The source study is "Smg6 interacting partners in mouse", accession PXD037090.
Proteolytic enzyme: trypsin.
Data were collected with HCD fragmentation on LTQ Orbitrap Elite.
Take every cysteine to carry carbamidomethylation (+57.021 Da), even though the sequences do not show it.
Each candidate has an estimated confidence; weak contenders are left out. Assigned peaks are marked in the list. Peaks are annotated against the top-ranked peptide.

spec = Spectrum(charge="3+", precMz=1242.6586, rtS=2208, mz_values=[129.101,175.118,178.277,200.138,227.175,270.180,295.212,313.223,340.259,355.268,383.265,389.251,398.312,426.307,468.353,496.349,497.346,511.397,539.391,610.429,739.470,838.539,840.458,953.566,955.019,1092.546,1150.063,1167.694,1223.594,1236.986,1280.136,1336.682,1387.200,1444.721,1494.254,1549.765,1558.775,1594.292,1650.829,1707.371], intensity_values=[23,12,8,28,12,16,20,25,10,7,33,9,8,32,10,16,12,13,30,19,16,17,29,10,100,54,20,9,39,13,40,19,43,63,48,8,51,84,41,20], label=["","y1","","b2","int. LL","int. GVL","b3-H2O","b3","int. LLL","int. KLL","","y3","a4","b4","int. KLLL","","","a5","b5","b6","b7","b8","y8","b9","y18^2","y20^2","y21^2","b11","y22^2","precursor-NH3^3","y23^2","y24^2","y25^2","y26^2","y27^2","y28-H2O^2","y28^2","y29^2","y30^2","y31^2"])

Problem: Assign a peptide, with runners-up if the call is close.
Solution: AKLLLAEVDTLLFDCDGVLWRGETAVPGAPETLR, very high, 99%

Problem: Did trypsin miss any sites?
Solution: 2, after K2 and R21.

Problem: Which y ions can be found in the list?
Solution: y1, y3, y8, y18, y20, y21, y22, y23, y24, y25, y26, y27, y28, y29, y30 and y31.